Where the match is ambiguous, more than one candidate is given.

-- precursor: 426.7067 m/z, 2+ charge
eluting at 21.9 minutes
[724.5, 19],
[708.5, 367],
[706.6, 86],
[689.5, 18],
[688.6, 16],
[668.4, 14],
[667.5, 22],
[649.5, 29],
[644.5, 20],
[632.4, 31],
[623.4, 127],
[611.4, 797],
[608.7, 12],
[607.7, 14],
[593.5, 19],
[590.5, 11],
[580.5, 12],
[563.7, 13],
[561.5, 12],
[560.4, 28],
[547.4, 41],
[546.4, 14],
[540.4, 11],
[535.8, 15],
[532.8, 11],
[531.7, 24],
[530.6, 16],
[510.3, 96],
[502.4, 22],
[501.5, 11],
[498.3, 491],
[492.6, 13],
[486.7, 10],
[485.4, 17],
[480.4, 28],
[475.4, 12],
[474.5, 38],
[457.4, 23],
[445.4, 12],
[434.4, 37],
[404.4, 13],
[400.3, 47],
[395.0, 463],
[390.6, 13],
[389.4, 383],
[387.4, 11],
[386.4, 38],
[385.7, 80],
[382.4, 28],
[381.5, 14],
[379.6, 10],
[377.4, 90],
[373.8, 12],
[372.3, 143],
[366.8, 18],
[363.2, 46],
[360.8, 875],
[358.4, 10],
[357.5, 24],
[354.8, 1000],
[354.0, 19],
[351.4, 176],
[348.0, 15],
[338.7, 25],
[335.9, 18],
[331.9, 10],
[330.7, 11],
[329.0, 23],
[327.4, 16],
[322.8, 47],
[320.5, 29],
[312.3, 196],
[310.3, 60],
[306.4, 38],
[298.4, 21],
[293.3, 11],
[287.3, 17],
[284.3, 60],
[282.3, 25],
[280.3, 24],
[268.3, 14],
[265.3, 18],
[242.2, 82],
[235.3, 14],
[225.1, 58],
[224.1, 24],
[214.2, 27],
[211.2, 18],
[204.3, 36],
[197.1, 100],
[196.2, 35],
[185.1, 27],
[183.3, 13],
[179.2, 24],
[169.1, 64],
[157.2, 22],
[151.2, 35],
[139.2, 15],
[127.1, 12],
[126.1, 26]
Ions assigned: y6++ 354.8 | y5+ 611.4 | y4+ 498.3 | y6+ 708.5 | y3+ 351.4 | b6+ 706.6 | b2+ 242.2 | y2+ 204.3 | b5+ 649.5 | a2+ 214.2 | b2-H2O+ 224.1 | b4+ 502.4
Proposed peptides:
1. (+57.02)-SPLFM(+15.99)GK, probability 80%
2. something else, probability 20%
Measured neutral mass: 851.399 Da

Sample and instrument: Sample: Homo sapiens. The sample: material: cerebrospinal fluid; clinical group: pneumococcal meningitis; time: hospital admission, before antibiotics. Enzymatic digestion was performed using trypsin. Precursors were fragmented using CID; instrument: LTQ Orbitrap. Fragment masses are of low resolution, good to about 0.5 m/z.